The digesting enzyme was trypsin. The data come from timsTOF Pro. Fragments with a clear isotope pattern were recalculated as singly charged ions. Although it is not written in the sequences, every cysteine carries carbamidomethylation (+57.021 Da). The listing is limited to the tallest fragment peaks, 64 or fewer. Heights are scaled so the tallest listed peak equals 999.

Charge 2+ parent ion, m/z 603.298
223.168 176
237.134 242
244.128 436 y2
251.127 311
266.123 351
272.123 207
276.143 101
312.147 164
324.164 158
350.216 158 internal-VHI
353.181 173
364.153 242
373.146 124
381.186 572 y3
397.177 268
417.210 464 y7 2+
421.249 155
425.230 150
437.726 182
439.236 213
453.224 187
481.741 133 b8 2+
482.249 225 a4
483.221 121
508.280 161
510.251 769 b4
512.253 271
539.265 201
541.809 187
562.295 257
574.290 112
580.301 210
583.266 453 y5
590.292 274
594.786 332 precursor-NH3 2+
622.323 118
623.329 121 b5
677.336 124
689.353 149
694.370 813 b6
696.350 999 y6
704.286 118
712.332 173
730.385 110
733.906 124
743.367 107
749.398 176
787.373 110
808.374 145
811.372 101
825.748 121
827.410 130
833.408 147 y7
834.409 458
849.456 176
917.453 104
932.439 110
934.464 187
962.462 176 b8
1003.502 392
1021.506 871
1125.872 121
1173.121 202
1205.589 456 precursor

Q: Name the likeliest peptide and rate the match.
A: WSVHIAMHPQ
Confidence: confident